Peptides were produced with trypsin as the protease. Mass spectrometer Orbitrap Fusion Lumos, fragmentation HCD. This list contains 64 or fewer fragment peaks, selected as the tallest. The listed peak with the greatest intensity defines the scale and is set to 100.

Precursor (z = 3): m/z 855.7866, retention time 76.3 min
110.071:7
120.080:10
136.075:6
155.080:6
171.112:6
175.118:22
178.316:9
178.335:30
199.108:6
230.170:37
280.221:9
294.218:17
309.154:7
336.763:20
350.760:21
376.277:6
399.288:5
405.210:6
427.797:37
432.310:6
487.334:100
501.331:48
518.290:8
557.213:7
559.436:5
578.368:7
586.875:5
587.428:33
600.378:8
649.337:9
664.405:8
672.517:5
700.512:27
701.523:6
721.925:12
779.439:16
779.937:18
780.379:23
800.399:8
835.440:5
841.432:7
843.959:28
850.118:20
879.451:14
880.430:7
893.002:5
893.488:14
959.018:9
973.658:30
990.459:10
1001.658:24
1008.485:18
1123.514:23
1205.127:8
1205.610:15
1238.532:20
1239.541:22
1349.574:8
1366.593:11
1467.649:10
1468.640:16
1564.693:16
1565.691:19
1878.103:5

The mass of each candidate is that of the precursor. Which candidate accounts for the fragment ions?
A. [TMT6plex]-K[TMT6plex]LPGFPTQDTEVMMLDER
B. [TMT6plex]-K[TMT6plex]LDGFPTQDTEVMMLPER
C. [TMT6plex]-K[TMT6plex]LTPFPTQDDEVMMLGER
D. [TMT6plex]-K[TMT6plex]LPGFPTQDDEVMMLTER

Candidate D, [TMT6plex]-K[TMT6plex]LPGFPTQDDEVMMLTER. Counting the matched b and y ions gives 17 for A, 5 for B, 5 for C and 27 for D.

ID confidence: almost certain
Ion assignments:
  175.118 y1 +R
  405.210 y3 +TE
  518.290 y4 +L
  649.337 y5 +M
  780.379 y6 +M
  879.451 y7 +V
  1008.485 y8 +E
  1123.514 y9 +D
  1238.532 y10 +D
  1366.593 y11 +Q
  1467.649 y12 +T
  1564.693 y13 +P
  587.428 b1 +[TMT6plex]-K[TMT6plex]
  294.218 b1(2+)
  700.512 b2 +L
  350.760 b2(2+)
  399.288 b3(2+) +P
  427.797 b4(2+) +G
  1001.658 b5 +F
  501.331 b5(2+)
  600.378 b7(2+) +PT
  664.405 b8(2+) +Q
  721.925 b9(2+) +D
  779.439 b10(2+) +D
  843.959 b11(2+) +E
  893.488 b12(2+) +V
  959.018 b13(2+) +M
  990.459 y8-H2O
  1349.574 y11-NH3
  835.440 b11-NH3(2+)
  559.436 a1
  672.517 a2
  973.658 a5
  850.118 parent-NH3(3+)
  155.080 internal PG
  171.112 internal PT-CO
  199.108 internal PT
  120.080 Imm-F
  230.170 whole tag
  779.937 b10(2+) isotope
  1239.541 y10 isotope
  1468.640 y12 isotope
  1565.691 y13 isotope